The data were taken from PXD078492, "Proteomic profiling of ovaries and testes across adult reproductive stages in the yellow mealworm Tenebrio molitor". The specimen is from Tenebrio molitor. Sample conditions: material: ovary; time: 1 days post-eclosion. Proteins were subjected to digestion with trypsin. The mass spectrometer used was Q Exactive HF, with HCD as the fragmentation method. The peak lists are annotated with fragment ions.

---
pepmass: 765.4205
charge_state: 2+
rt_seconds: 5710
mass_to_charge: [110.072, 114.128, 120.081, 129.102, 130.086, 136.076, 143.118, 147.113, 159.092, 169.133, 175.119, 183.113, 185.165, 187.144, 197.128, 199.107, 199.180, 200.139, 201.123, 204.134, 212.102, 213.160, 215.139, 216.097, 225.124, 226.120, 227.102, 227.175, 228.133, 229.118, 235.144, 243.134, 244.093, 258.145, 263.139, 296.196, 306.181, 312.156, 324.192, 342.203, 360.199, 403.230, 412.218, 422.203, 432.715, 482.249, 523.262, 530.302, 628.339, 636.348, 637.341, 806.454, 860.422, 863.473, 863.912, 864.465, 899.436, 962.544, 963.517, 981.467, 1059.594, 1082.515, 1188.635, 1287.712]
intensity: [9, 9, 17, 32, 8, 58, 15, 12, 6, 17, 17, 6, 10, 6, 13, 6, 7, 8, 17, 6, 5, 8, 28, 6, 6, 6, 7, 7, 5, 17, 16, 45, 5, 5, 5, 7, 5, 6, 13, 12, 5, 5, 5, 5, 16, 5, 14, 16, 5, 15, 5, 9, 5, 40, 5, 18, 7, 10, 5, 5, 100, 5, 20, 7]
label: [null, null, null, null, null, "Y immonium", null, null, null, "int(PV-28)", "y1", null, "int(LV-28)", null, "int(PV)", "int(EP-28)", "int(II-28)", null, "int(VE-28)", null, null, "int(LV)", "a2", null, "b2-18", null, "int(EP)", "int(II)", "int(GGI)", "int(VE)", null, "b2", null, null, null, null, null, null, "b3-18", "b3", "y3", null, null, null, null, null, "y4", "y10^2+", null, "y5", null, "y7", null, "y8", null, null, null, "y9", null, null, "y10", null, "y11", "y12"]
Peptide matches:
#1 ELVEPVGGIIYANR (near certain)
Mods: none
Molecular formula: C69H112N18O21
Monoisotopic mass: 1528.8249 Da
Error: +1.0 ppm
Matched intensity: 64%
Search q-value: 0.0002
Protein: Phosphoribosylformylglycinamidine synthase (GEV33_005957, A0A8J6LEV8)
Residues: 1344-1357
Species: Tenebrio molitor
Precursor neutral mass: 1528.826 Da
Residues whose order the peaks leave open: E1-L2, G8-I9, A12-N13